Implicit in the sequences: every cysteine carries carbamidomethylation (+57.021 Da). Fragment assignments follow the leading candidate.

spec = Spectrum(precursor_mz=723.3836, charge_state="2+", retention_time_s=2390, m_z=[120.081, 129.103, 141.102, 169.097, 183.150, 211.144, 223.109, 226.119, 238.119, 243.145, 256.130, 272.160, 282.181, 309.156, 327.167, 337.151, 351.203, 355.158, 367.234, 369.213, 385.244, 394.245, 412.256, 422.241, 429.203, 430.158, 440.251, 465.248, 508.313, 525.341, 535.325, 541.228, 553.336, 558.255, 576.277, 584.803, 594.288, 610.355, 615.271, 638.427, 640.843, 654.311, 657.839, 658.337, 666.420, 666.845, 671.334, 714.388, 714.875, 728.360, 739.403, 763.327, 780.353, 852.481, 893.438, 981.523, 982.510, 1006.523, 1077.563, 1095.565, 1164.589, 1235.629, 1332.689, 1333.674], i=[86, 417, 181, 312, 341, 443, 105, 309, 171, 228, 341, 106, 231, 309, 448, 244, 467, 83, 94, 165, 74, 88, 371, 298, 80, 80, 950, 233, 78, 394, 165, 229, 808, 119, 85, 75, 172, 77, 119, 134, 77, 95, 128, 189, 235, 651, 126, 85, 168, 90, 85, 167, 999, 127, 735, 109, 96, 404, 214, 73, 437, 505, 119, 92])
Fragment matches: {"y7": 780.353, "b5": 440.251, "b6": 553.336, "y8": 893.438, "y13++": 666.845, "y12": 1235.629, "y3": 351.203, "internal PASA": 327.167, "b2": 211.144, "y11": 1164.589, "y9": 1006.523, "a6": 525.341, "a5": 412.256, "a2": 183.150, "internal PAS": 256.130, "internal PA": 169.097, "b5-H2O": 422.241, "b7": 666.420, "y4": 465.248, "b3": 282.181, "internal NK": 243.145, "y10": 1077.563, "y13-NH3++": 658.337, "internal PA-CO": 141.102, "y5": 594.288, "internal PAS-H2O": 238.119, "prec-NH3++": 714.875, "y7-NH3": 763.327, "b4": 369.213, "b6-H2O": 535.325, "a7": 638.427, "y13-H2O++": 657.839, "b9": 852.481, "y13": 1332.689, "b10": 981.523, "internal SAL": 272.160, "y2": 223.109, "imm. F": 120.081, "y5-H2O": 576.277, "prec-H2O++": 714.388, "internal GEEN": 430.158, "b13++": 640.843, "internal SALL": 385.244, "b11": 1095.565}
Best hit: LPASALLGEENKGF (near certain)
Formula: C65H104N16O21 | Intensity explained: 82% | Bonds covered: 12 of 13 | Taxon: Homo sapiens | Stretches of unproven order: G8-E9

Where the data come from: Sample species: Homo sapiens. For these spectra the fragmentation method was HCD.